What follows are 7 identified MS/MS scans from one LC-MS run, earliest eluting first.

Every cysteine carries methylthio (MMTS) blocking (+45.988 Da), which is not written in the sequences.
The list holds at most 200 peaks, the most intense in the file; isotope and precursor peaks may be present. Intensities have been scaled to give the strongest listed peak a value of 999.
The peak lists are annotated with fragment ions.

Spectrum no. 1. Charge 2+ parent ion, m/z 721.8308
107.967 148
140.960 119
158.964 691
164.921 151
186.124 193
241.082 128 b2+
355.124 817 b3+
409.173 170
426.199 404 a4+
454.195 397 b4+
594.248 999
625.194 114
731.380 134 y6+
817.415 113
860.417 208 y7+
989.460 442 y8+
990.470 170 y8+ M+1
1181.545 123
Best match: (pyro)-QENVEENNNNKK
Est. probability: 0.90
Explained intensity: 49% | From protein: Ubiquitin carboxyl-terminal hydrolase 14 (UBP14, P38237) | Position in protein: 86-97

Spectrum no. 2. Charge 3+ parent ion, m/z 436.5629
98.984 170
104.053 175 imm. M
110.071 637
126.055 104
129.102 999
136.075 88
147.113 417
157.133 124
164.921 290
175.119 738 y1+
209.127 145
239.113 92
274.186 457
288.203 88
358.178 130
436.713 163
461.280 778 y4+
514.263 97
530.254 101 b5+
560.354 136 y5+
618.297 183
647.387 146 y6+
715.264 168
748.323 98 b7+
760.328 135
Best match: KANESMSVASKR
Est. probability: 0.90
Explained intensity: 33% | From protein: Mitochondrial phosphate carrier protein 2 (PIC2, P40035) | Position in protein: 244-255

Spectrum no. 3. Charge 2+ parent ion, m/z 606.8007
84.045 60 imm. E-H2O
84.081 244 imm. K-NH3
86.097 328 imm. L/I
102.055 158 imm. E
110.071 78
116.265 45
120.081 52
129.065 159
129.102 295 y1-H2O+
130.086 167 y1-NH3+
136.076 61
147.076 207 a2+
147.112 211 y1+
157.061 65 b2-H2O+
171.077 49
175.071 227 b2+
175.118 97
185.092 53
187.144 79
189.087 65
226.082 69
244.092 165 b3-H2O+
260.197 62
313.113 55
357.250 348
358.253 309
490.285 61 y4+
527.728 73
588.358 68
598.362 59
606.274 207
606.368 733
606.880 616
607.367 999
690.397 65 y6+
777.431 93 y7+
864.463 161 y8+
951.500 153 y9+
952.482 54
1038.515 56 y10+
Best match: SSSSSSSITLEK
Est. probability: 0.98
Explained intensity: 38% | From protein: Protein ECM30 (ECM30, Q06673) | Position in protein: 1103-1114

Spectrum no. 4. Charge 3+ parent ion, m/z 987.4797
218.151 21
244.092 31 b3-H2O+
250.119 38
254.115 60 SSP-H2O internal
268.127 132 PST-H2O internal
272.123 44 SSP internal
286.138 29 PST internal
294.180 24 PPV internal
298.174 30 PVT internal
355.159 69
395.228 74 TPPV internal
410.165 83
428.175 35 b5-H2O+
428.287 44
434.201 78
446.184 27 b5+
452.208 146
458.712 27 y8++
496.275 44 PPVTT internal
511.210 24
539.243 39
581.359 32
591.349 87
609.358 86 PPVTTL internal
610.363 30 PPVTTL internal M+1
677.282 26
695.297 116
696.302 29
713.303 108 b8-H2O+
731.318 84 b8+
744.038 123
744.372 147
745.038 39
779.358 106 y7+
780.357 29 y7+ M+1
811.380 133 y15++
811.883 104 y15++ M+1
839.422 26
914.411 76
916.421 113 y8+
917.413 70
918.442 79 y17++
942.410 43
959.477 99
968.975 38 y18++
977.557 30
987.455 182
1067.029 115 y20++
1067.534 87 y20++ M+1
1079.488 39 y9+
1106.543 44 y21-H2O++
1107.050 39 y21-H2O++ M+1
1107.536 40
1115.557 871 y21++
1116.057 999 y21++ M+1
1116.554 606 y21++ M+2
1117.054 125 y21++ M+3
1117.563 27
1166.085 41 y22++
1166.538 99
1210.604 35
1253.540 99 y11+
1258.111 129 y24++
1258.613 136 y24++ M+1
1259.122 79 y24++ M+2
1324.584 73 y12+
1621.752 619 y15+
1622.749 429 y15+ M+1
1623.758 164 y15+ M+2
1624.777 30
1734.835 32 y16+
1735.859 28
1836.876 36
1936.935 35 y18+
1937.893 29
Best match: SSSPSPSTPPVTTLPSLASSYHSNTQSSR
Est. probability: 0.99
Explained intensity: 76% | From protein: Protein SDS23 (SDS23, P53172) | Position in protein: 398-426

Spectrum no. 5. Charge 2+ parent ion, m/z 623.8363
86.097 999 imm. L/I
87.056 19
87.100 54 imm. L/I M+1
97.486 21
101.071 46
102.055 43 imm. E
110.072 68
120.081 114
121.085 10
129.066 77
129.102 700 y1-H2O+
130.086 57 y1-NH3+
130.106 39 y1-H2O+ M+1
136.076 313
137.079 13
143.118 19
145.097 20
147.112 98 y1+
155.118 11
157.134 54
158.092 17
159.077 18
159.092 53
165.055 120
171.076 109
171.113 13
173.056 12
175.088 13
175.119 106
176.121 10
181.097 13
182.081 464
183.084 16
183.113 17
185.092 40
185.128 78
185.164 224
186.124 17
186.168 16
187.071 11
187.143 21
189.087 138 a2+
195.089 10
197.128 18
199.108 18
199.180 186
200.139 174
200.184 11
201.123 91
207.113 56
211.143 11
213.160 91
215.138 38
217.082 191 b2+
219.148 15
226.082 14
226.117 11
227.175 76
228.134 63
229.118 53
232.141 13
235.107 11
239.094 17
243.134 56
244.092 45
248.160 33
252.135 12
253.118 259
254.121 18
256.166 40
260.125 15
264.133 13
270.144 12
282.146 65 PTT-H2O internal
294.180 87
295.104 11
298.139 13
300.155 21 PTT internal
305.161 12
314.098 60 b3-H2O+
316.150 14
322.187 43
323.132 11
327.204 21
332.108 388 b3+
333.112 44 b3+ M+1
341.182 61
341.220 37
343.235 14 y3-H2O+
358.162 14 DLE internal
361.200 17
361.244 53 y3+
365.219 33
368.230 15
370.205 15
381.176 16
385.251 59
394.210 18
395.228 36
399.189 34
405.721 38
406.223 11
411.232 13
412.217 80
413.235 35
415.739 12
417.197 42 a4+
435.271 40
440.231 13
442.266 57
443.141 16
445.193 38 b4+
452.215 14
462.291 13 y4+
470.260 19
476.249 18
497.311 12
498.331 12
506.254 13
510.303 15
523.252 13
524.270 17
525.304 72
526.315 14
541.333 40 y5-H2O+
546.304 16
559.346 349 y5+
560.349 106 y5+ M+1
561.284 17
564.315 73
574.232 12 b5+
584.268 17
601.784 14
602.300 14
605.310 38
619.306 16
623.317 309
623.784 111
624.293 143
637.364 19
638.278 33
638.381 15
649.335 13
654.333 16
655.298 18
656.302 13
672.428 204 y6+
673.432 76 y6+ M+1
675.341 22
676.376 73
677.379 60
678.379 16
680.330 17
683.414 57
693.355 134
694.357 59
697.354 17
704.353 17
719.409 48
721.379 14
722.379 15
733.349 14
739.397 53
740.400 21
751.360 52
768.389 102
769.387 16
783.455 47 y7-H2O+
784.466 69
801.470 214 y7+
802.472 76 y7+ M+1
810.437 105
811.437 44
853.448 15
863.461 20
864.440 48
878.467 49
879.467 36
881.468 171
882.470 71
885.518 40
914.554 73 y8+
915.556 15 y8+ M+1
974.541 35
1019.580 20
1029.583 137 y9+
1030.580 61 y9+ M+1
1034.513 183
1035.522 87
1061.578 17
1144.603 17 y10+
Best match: TDDLELPTTLK selected as M+1
Est. probability: 0.90
Explained intensity: 38%
Probable co-eluting peptide: VICTTGQIPIR, charge 2, m/z 623.84; its peaks: 175.119 y1+; 213.160 b2+; 683.414 y6+; 784.466 y7+; 885.518 y8+; 1034.513 y9+

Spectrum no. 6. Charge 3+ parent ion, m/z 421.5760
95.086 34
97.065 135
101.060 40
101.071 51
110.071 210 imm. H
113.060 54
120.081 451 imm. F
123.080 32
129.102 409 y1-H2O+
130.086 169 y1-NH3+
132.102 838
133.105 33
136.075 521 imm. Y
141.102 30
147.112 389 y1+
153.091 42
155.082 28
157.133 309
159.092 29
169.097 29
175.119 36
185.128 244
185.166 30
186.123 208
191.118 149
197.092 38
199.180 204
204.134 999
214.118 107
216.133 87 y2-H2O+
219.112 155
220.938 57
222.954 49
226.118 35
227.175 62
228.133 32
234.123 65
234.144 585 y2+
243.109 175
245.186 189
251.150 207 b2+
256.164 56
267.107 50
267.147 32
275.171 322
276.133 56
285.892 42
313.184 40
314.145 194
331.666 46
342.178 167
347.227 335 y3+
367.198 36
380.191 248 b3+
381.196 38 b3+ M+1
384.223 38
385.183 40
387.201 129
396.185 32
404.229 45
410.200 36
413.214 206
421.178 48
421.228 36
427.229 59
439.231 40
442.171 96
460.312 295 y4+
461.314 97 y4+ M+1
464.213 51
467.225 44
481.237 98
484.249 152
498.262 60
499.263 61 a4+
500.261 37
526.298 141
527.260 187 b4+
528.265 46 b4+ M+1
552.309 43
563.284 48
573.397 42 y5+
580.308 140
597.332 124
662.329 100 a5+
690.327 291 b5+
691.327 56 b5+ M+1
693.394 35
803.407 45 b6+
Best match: LHEFYLLISK
Est. probability: 0.99
Explained intensity: 40% | From protein: Cohesin subunit SCC3 (IRR1, P40541) | Position in protein: 212-221

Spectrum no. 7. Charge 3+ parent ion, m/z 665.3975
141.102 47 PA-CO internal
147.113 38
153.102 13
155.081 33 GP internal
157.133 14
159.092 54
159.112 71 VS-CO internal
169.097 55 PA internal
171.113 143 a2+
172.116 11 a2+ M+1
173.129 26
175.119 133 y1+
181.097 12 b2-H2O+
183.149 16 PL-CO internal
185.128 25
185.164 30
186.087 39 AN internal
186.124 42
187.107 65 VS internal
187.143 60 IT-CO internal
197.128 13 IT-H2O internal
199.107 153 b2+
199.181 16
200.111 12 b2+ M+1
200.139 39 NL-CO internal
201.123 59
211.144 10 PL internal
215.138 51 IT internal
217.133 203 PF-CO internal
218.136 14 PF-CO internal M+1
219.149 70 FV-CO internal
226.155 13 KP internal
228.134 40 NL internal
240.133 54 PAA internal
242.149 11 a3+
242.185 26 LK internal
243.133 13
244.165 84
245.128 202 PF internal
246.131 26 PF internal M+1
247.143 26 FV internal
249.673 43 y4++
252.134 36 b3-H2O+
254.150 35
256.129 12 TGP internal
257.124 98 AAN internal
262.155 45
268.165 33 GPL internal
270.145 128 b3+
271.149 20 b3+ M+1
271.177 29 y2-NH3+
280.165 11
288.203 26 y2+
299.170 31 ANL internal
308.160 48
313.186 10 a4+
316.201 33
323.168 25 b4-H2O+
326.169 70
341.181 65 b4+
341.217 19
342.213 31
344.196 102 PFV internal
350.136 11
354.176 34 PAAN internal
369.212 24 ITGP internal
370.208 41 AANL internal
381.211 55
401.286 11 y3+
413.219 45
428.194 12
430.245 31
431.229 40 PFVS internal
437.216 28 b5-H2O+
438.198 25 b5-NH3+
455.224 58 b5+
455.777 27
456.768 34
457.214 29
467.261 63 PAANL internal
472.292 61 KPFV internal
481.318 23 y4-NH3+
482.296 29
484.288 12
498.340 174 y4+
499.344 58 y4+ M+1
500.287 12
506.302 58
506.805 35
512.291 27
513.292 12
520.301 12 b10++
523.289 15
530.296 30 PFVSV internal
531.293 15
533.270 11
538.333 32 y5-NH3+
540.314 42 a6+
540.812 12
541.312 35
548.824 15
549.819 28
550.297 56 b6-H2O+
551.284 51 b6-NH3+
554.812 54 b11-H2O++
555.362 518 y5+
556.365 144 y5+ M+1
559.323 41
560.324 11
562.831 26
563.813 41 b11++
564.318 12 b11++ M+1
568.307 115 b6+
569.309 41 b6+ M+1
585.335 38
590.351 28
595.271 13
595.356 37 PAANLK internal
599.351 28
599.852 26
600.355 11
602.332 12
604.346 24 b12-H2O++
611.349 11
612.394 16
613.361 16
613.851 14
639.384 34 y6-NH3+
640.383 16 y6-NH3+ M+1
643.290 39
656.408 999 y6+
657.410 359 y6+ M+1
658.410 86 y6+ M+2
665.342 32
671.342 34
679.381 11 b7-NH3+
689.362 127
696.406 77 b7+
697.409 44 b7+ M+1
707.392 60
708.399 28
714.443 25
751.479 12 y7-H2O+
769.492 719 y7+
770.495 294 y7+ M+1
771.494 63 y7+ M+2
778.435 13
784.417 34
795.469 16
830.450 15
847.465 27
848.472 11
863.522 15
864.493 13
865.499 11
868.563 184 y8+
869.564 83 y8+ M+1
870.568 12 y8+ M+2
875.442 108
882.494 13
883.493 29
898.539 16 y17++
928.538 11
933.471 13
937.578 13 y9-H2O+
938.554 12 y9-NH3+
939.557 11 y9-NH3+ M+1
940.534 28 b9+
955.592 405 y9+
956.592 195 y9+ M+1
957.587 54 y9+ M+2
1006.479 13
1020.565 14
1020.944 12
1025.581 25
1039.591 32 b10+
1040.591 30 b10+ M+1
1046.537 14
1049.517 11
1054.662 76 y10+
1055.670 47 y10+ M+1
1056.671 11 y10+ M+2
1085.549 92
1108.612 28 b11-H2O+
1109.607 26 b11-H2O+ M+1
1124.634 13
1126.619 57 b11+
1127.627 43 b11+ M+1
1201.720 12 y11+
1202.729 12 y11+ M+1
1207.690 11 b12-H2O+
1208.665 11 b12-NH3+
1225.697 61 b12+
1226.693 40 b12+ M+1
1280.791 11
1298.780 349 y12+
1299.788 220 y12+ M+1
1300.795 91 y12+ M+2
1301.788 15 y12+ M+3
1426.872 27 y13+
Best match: TPAANLKPFVSVITGPLIR
Est. probability: 0.99
Explained intensity: 79% | From protein: eIF-2-alpha kinase activator GCN1 (GCN1, P33892) | Position in protein: 2241-2259

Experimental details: The sample was sourced from Saccharomyces cerevisiae. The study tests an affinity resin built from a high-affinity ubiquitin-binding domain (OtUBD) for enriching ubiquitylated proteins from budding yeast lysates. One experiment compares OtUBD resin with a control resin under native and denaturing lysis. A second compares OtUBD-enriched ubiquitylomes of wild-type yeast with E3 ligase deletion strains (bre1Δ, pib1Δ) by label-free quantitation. Conditions of this sample: material: whole cell lysate, affinity pulldown eluate; medium: YPD; time: mid-exponential phase. Digestion protease: trypsin. Recorded on Q Exactive.